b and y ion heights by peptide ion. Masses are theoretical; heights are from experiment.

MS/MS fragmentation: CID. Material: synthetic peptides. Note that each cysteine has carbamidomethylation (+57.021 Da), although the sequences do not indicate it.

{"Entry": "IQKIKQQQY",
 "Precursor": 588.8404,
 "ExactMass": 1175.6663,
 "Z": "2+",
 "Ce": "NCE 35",
 "mz": [182.081, 242.150, 310.140, 370.245, 404.222, 434.274, 438.198, 468.269, 483.329, 498.303, 532.298, 566.257, 611.424, 694.352, 739.482, 807.436, 867.541, 935.531, 995.600, 1063.589],
 "rel_int": [2, 47, 8, 19, 2, 5, 5, 44, 46, 95, 25, 49, 11, 55, 14, 72, 21, 100, 2, 1],
 "ann": ["y1", "b2", "y2", "b3", "y6(2+)", "b7(2+)", "y3", "y7(2+)", "b4", "b8(2+)", "y8(2+)", "y4", "b5", "y5", "b6", "y6", "b7", "y7", "b8", "y8"]}

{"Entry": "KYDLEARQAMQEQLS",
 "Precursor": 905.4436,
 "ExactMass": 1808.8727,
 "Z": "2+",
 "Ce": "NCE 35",
 "mz": [407.193, 476.235, 520.277, 603.800, 604.294, 649.319, 667.830, 702.351, 720.356, 732.351, 735.334, 796.380, 806.371, 841.396, 852.922, 876.457, 1004.516, 1075.553, 1090.531, 1161.568, 1206.594, 1290.611, 1334.652, 1403.695, 1463.695, 1518.722, 1681.785],
 "rel_int": [3, 1, 1, 1, 2, 4, 4, 1, 2, 12, 3, 48, 2, 4, 100, 7, 4, 9, 3, 8, 13, 3, 7, 6, 7, 3, 2],
 "ann": ["b3", "y4", "b4", "b10(2+)", "y5", "b5", "b11(2+)", "y12(2+)", "b6", "b12(2+)", "y6", "b13(2+)", "y7", "y14(2+)", "b14(2+)", "b7", "b8", "b9", "y9", "y10", "b10", "y11", "b11", "y12", "b12", "y13", "y14"]}

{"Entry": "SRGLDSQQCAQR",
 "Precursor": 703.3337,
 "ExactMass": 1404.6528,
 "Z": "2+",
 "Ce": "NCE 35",
 "mz": [244.140, 301.162, 374.215, 414.246, 529.273, 534.245, 616.305, 659.818, 662.304, 744.363, 790.362, 872.422, 877.394, 992.421, 1032.453, 1103.490, 1105.505, 1162.527, 1231.548],
 "rel_int": [2, 2, 2, 3, 93, 5, 5, 2, 11, 4, 4, 8, 100, 7, 3, 6, 1, 10, 9],
 "ann": ["b2", "b3", "y3", "b4", "b5", "y4", "b6", "y11(2+)", "y5", "b7", "y6", "b8", "y7", "y8", "b9", "b10", "y9", "y10", "b11"]}

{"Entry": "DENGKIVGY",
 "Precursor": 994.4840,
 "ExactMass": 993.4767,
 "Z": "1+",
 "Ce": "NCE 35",
 "mz": [359.120, 416.141, 544.236, 579.350, 636.372, 657.320, 750.414, 756.389, 813.410, 879.457],
 "rel_int": [2, 9, 18, 2, 5, 64, 9, 100, 25, 13],
 "ann": ["b3", "b4", "b5", "y5", "y6", "b6", "y7", "b7", "b8", "y8"]}

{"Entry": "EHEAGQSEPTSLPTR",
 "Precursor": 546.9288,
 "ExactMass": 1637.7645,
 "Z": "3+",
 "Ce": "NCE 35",
 "mz": [326.638, 370.154, 373.219, 386.222, 434.675, 450.743, 467.188, 483.202, 486.303, 494.259, 524.210, 533.725, 573.336, 577.241, 633.784, 652.269, 674.383, 739.301, 771.436, 868.343],
 "rel_int": [1, 6, 21, 100, 50, 2, 1, 5, 5, 4, 2, 4, 9, 5, 20, 8, 4, 5, 55, 51],
 "ann": ["b6(2+)", "b7(2+)", "y3", "y7(2+)", "b8(2+)", "y8(2+)", "b4", "b9(2+)", "y4", "y9(2+)", "b5", "b10(2+)", "y5", "b11(2+)", "b12(2+)", "b6", "y6", "b7", "y7", "b8"]}

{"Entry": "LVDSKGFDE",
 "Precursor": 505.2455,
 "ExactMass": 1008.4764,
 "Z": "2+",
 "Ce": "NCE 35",
 "mz": [148.060, 213.160, 263.087, 328.187, 415.219, 431.719, 448.703, 467.177, 543.314, 595.272, 682.304, 747.404, 797.331, 862.430, 896.400],
 "rel_int": [2, 24, 5, 4, 2, 9, 2, 3, 2, 3, 7, 5, 100, 6, 3],
 "ann": ["y1", "b2", "y2", "b3", "b4", "b8(2+)", "y8(2+)", "y4", "b5", "y5", "y6", "b7", "y7", "b8", "y8"]}

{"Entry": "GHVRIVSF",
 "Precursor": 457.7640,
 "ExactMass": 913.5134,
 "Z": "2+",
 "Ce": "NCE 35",
 "mz": [166.086, 195.088, 225.632, 253.118, 282.174, 294.156, 311.190, 331.708, 352.187, 360.724, 375.224, 429.253, 450.257, 563.341, 621.372, 662.410, 720.440, 749.442],
 "rel_int": [90, 43, 7, 64, 21, 25, 1, 74, 7, 6, 86, 10, 8, 22, 37, 100, 66, 57],
 "ann": ["y1", "b2", "b4(2+)", "y2", "b5(2+)", "b3", "y5(2+)", "b6(2+)", "y3", "y6(2+)", "b7(2+)", "y7(2+)", "b4", "b5", "y5", "b6", "y6", "b7"]}

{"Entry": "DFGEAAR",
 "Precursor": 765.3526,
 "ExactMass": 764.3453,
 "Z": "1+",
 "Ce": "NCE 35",
 "mz": [317.193, 503.257, 520.204, 591.241, 650.326],
 "rel_int": [7, 3, 1, 2, 100],
 "ann": ["y3", "y5", "b5", "b6", "y6"]}

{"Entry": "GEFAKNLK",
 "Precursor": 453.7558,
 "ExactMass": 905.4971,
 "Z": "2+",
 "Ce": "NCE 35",
 "mz": [147.113, 187.071, 260.197, 287.190, 334.140, 360.724, 374.240, 380.703, 405.177, 425.245, 502.335, 533.272, 573.372, 647.315, 720.440, 760.399],
 "rel_int": [8, 12, 5, 1, 11, 100, 10, 11, 7, 13, 16, 3, 31, 5, 30, 17],
 "ann": ["y1", "b2", "y2", "y5(2+)", "b3", "y6(2+)", "y3", "b7(2+)", "b4", "y7(2+)", "y4", "b5", "y5", "b6", "y6", "b7"]}

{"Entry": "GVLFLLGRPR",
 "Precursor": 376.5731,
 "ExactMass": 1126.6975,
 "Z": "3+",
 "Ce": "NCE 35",
 "mz": [157.097, 243.151, 270.181, 299.693, 356.235, 428.774, 429.769, 486.311],
 "rel_int": [12, 2, 5, 1, 4, 2, 20, 100],
 "ann": ["b2", "y4(2+)", "b3", "y5(2+)", "y6(2+)", "b8(2+)", "y7(2+)", "y8(2+)"]}

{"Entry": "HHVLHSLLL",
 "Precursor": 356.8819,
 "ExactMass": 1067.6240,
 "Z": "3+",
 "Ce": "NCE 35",
 "mz": [132.102, 245.186, 275.125, 312.672, 412.730, 469.272, 487.278],
 "rel_int": [16, 4, 2, 2, 34, 100, 2],
 "ann": ["y1", "y2", "b2", "b5(2+)", "b7(2+)", "b8(2+)", "b4"]}

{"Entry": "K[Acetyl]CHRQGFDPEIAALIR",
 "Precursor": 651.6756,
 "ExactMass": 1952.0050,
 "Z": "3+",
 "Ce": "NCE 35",
 "mz": [331.143, 376.685, 405.195, 441.774, 472.324, 478.730, 536.243, 543.361, 584.769, 624.303, 656.445, 705.833, 741.351, 743.412, 776.870, 785.488, 811.942, 833.412, 882.541, 891.957, 956.452, 997.568, 1071.479],
 "rel_int": [2, 2, 2, 7, 3, 4, 100, 8, 1, 2, 5, 5, 6, 4, 2, 3, 6, 2, 51, 2, 1, 3, 9],
 "ann": ["b2", "b5(2+)", "b6(2+)", "y8(2+)", "y4", "b7(2+)", "b8(2+)", "y5", "b9(2+)", "b4", "y6", "b11(2+)", "b12(2+)", "y13(2+)", "b13(2+)", "y7", "y14(2+)", "b14(2+)", "y8", "y15(2+)", "b7", "y9", "b8"]}

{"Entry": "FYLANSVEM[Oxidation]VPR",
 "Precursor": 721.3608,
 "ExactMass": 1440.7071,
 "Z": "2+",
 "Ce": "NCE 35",
 "mz": [272.172, 311.139, 371.240, 424.223, 474.234, 495.260, 509.753, 518.276, 566.295, 609.303, 647.318, 696.335, 746.387, 795.404, 833.419, 924.446, 947.461, 1018.499, 1071.482, 1131.583, 1170.550, 1267.603],
 "rel_int": [54, 42, 16, 35, 5, 18, 3, 24, 28, 15, 98, 11, 43, 9, 63, 4, 100, 73, 11, 35, 49, 2],
 "ann": ["y2", "b2", "y3", "b3", "y8(2+)", "b4", "y9(2+)", "y4", "y10(2+)", "b5", "y5", "b6", "y6", "b7", "y7", "b8", "y8", "y9", "b9", "y10", "b10", "b11"]}

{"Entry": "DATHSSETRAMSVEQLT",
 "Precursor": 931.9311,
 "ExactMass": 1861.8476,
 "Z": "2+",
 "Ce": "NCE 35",
 "mz": [425.178, 490.251, 512.210, 568.292, 589.319, 594.259, 599.242, 637.775, 676.351, 687.309, 728.285, 751.831, 788.375, 807.392, 815.860, 829.332, 838.899, 872.402, 874.418, 878.429, 985.433, 1034.530, 1056.470, 1135.578, 1187.511, 1264.620, 1274.543, 1351.652, 1373.611, 1438.684, 1502.654],
 "rel_int": [3, 2, 3, 2, 2, 3, 1, 3, 3, 4, 5, 16, 7, 13, 94, 2, 3, 100, 11, 2, 4, 3, 4, 5, 20, 2, 5, 5, 21, 6, 8],
 "ann": ["b4", "y4", "b5", "y10(2+)", "y5", "b11(2+)", "b6", "b12(2+)", "y6", "b13(2+)", "b7", "b14(2+)", "y14(2+)", "y7", "b15(2+)", "b8", "y15(2+)", "b16(2+)", "y16(2+)", "y8", "b9", "y9", "b10", "y10", "b11", "y11", "b12", "y12", "b13", "y13", "b14"]}